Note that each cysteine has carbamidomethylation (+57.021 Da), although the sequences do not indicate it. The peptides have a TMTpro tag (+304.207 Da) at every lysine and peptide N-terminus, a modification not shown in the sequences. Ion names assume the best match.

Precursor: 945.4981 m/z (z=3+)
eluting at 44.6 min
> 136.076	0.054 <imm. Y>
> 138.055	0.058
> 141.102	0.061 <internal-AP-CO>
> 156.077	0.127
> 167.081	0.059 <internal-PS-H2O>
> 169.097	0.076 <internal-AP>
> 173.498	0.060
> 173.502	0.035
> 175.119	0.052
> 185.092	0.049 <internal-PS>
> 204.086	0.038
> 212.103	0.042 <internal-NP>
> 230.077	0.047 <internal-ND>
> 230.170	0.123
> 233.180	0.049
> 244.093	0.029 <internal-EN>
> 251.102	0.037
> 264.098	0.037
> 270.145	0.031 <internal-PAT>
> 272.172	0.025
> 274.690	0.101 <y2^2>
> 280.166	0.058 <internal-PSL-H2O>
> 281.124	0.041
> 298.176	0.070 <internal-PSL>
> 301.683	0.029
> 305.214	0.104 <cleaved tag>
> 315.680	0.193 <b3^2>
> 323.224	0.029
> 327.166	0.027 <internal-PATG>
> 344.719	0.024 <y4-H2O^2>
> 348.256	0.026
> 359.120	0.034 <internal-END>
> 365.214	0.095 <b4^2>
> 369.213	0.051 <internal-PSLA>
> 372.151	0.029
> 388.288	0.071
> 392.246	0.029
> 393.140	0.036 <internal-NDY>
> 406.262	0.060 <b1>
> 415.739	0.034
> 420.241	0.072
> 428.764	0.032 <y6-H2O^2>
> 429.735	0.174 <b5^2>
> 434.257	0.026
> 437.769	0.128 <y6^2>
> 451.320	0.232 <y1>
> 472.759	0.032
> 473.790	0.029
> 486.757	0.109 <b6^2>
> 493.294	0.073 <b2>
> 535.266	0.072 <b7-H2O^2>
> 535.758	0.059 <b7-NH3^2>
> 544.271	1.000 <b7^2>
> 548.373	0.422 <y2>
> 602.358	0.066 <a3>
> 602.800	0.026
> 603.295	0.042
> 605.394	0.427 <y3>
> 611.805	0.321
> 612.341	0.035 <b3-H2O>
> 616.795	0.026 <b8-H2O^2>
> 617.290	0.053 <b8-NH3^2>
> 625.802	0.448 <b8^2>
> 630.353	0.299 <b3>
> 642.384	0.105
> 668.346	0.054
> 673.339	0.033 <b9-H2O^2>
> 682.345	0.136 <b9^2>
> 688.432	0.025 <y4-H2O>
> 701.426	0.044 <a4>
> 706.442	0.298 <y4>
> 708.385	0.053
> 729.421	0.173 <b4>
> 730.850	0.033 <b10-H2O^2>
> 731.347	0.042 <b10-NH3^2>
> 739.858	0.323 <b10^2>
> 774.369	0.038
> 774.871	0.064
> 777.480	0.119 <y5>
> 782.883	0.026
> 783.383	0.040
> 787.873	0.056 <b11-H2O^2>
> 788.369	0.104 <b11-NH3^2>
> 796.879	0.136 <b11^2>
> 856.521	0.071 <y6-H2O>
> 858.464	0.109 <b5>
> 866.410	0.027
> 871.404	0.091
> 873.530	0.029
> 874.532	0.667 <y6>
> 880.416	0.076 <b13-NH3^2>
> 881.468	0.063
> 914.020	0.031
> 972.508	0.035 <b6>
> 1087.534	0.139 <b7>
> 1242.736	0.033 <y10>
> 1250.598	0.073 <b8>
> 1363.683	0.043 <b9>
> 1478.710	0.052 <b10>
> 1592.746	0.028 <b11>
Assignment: TSHVENDYIDNPSLAPATGPK [firm]
PTMs: only the fixed ones
Calculated monoisotopic mass: 2833.4743 Da
Intensity explained: 79%
Backbone bonds with an ion: 17 of 20
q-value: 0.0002
Protein: Sprouty RTK signaling antagonist 4 (Spry4, D3ZJA3)
Position in protein: 46-66
Neutral mass: 2833.472 Da

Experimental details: The biological source of the sample is Rattus norvegicus. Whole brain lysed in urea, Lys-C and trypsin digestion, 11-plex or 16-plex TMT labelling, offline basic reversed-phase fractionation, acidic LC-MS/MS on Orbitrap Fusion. Recorded for this sample: material: whole brain. Proteins were proteolysed with trypsin. These are HCD spectra acquired on Orbitrap Fusion.